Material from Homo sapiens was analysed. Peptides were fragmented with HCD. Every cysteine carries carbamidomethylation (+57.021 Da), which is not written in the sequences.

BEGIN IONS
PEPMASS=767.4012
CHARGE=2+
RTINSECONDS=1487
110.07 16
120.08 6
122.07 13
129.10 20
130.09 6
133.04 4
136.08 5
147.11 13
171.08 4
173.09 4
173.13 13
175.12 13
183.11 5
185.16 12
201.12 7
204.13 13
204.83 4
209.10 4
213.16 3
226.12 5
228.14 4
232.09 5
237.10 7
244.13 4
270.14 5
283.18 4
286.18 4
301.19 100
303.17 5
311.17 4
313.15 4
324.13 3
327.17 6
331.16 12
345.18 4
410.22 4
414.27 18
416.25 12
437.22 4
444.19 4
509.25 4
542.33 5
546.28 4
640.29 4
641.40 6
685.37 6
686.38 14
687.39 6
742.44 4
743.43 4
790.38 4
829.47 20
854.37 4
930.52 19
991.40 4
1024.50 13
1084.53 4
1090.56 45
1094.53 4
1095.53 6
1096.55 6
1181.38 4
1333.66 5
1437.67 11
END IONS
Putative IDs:
- LSSGVCTSTVQLPGK, 99%
Chemical formula: C64H112N18O23S
Mass error: +0.7 ppm
Backbone bonds with an ion: 12 of 14
Residues whose order the peaks leave open: L1-S2, S3-G4
Peaks accounted for:
- 129.10: y1-H2O
- 130.09: y1-NH3
- 133.04: immonium C(cam)
- 147.11: y1
- 173.13: a2
- 183.11: b2-H2O
- 201.12: b2
- 204.13: y2
- 226.12: internal SGV-H2O
- 228.14: internal VQ
- 232.09: internal SSG
- 244.13: internal SGV
- 270.14: b3-H2O
- 283.18: y3-H2O
- 301.19: y3
- 327.17: b4-H2O
- 331.16: internal SSGV
- 345.18: b4
- 414.27: y4
- 542.33: y5
- 641.40: y6
- 742.44: y7
- 829.47: y8
- 930.52: y9
- 1090.56: y10
- 1333.66: y13